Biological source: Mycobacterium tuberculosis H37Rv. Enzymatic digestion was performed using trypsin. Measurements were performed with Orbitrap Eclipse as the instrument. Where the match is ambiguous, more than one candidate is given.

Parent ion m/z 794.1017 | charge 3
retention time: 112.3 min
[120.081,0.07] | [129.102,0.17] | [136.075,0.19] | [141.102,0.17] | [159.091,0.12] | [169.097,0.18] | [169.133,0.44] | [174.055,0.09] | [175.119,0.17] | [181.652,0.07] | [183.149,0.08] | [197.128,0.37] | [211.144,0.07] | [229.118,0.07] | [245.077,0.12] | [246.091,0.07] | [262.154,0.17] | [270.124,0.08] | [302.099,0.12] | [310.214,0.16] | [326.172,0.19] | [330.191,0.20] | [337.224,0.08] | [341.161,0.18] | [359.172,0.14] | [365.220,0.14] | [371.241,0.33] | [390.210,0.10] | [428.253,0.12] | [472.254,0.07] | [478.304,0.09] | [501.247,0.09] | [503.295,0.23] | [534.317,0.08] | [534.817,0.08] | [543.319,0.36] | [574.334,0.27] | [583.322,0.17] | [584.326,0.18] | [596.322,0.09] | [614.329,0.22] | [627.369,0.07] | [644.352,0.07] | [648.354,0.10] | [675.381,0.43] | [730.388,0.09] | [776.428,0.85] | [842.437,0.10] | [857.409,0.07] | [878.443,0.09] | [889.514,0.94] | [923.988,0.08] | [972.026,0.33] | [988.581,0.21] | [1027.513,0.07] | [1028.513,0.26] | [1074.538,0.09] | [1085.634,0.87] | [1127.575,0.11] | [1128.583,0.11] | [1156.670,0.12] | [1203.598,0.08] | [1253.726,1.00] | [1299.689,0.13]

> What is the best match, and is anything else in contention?
1) WTAIAAIDEGVPAPVLTTALQSR - 99%

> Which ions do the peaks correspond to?
141.102 -> int(PA-CO) | 159.091 -> imm W | 169.097 -> int(PA) | 169.133 -> int(VP-CO) | 175.119 -> y1 | 197.128 -> int(VP) | 229.118 -> int(ID) | 245.077 -> int(DE) | 262.154 -> y2 | 270.124 -> b2-H2O | 302.099 -> int(DEG) | 310.214 -> int(PVL) | 341.161 -> b3-H2O | 359.172 -> b3 | 365.220 -> int(VPAP) | 390.210 -> y3 | 472.254 -> b4 | 478.304 -> int(PAPVL) | 503.295 -> y4 | 534.317 -> y10-H2O++ | 534.817 -> y10-H2O++ isotope | 543.319 -> y10++ | 574.334 -> y5 | 596.322 -> b6-H2O | 614.329 -> b6 | 627.369 -> y12++ | 675.381 -> y6 | 776.428 -> y7 | 842.437 -> b8 | 889.514 -> y8 | 988.581 -> y9 | 1028.513 -> b10 | 1085.634 -> y10 | 1127.575 -> b11 | 1128.583 -> b11 isotope | 1156.670 -> y11 | 1253.726 -> y12

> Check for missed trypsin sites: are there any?
None were missed.

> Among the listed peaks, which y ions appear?
y1, y2, y3, y4, y5, y6, y7, y8, y9, y10, y11 and y12.

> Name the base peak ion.
The m/z 1253.726 peak is y12, meaning the last 12 residues (PAPVLTTALQSR), charge 1+.